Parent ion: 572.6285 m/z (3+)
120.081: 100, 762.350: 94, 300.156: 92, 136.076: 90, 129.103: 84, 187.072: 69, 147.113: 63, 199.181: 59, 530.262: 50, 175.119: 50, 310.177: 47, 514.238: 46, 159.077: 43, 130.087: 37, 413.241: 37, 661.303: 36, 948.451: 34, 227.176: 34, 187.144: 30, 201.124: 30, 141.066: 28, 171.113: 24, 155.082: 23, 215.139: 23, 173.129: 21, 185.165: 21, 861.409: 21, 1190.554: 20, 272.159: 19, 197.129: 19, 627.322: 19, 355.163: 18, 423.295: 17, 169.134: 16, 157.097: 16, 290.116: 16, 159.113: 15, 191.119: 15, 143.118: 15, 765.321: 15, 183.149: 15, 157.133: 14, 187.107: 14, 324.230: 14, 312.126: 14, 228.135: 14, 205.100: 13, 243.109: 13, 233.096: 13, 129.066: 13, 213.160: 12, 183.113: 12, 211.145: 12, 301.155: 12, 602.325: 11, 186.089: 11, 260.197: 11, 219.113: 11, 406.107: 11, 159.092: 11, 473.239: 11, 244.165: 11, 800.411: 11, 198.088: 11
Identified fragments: 129.103: y1-H2O | 130.087: y1-NH3 | 136.076: immonium Y | 143.118: internal-IG-CO | 147.113: y1 | 159.077: a2 | 159.113: internal-SV-CO | 171.113: internal-IG | 173.129: internal-VT-CO | 183.113: internal-VT-H2O | 186.089: internal-GQ | 187.072: b2 | 187.107: internal-SV | 199.181: internal-IL-CO | 201.124: internal-VT | 205.100: internal-TM-CO | 227.176: internal-IL | 228.135: internal-IGG | 233.096: internal-TM | 243.109: internal-GGQ | 272.159: a3 | 290.116: internal-TMG | 300.156: b3 | 310.177: y2 | 413.241: b4 | 473.239: y3 | 530.262: y4 | 661.303: y5 | 762.350: y6 | 948.451: y8 | 1190.554: y11
Match: GEILIGGQSVTMGYYK (confidence 99%)
Modified residues: none; Theoretical neutral mass: 1714.8600 Da; Precursor error: +2.1 ppm; Share of listed intensity explained: 63%; Taxon: Homo sapiens; Neutral mass: 1714.864 Da

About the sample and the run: Biological source: Homo sapiens. Sample conditions: material: cell line; strain: OVCAR5. Proteolysis was carried out with trypsin. Fragmentation by HCD.